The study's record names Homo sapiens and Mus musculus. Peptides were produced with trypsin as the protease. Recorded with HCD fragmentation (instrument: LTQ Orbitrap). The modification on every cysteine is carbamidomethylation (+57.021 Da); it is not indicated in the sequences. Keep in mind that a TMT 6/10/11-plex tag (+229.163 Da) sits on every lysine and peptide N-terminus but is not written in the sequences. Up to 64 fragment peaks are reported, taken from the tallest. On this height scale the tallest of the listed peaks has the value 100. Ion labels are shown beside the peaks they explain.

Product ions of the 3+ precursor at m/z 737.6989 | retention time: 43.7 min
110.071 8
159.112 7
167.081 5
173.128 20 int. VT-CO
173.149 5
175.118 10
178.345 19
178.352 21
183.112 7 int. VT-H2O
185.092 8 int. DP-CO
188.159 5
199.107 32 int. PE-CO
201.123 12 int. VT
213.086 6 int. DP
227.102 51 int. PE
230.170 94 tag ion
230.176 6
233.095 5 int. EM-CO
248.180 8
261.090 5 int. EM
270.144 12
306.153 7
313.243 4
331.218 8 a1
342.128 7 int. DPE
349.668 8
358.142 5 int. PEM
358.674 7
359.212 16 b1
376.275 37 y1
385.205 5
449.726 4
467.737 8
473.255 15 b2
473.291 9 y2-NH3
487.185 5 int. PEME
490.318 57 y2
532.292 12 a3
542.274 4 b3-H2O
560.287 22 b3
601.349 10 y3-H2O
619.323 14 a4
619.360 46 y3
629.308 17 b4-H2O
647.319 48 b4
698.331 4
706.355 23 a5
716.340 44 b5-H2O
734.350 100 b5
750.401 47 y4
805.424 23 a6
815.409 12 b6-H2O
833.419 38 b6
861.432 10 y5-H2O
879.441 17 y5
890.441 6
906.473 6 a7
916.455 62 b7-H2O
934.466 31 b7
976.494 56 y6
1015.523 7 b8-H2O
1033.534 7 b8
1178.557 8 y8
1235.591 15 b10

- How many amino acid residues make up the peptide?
  Its length is 16 residues.

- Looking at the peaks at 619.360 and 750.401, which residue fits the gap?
  The difference is 131.041, which corresponds to methionine (M), residue mass 131.040.

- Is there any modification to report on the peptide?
  Nope.

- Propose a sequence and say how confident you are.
  ENSSSVTVSDPEMENK
Match confidence: 99%

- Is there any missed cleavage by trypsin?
  No missed cleavages.

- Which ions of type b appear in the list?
  b1, b2, b3, b4, b5, b6, b7, b8 and b10.